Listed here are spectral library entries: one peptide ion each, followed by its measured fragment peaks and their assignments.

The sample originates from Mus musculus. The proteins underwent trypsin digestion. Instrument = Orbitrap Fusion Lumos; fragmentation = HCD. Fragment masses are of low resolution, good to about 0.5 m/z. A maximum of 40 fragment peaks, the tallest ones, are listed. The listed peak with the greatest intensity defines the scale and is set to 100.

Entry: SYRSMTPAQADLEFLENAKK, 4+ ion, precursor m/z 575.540
129.15 (int. 9) <y1-H2O> / 136.09 (int. 13) <immonium Y> / 143.16 (int. 11) / 169.10 (int. 10)
173.11 (int. 18) / 199.23 (int. 21) / 201.17 (int. 18) / 275.25 (int. 18) <y2>
297.19 (int. 11) / 325.77 (int. 12) / 341.30 (int. 13) / 345.86 (int. 10)
349.82 (int. 11) / 354.83 (int. 12) / 412.35 (int. 14) <b7++> / 425.40 (int. 11) <y7++>
447.95 (int. 12) <b8++> / 460.31 (int. 12) <y4> / 463.35 (int. 9) / 495.29 (int. 10)
503.37 (int. 15) / 509.50 (int. 100) / 525.41 (int. 67) <y14+++> / 589.36 (int. 14) <y5>
625.20 (int. 19) <b5> / 639.57 (int. 30) <y11++> / 682.34 (int. 29) / 683.29 (int. 14)
694.61 (int. 30) <y12-H2O++> / 695.44 (int. 23) / 703.32 (int. 22) <y12++> / 726.33 (int. 48) <b6>
739.08 (int. 24) <y13++> / 763.62 (int. 45) / 787.57 (int. 70) <y14++> / 788.48 (int. 30)
826.43 (int. 10) / 849.45 (int. 16) <y7> / 850.44 (int. 9) <y7 13C> / 924.46 (int. 10)
Certainty: near certain

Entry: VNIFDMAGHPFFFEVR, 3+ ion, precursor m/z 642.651
135.98 (int. 20) / 169.03 (int. 19) / 175.12 (int. 27) <y1> / 197.10 (int. 24) <b2-NH3>
214.01 (int. 100) <b2> / 215.10 (int. 22) / 272.08 (int. 20) / 274.16 (int. 32) <y2>
282.03 (int. 19) / 437.08 (int. 18) / 445.09 (int. 20) / 471.19 (int. 17) <y7++>
481.85 (int. 19) / 488.07 (int. 26) / 504.02 (int. 17) / 539.69 (int. 18) <y8++>
567.96 (int. 25) / 572.00 (int. 18) / 579.19 (int. 23) / 609.22 (int. 31)
624.23 (int. 21) / 669.79 (int. 40) <y11++> / 672.37 (int. 22) / 718.08 (int. 21)
718.91 (int. 23) / 726.92 (int. 73) <y12++> / 727.64 (int. 52) / 731.56 (int. 29)
770.79 (int. 37) / 800.34 (int. 70) <y13++> / 800.99 (int. 70) / 805.87 (int. 24)
830.50 (int. 24) / 857.16 (int. 39) <y14++> / 857.89 (int. 29) / 906.32 (int. 19)
914.21 (int. 25) <y15++> / 941.54 (int. 91) <y7> / 942.58 (int. 50) <y7 13C> / 943.47 (int. 22)
Certainty: near certain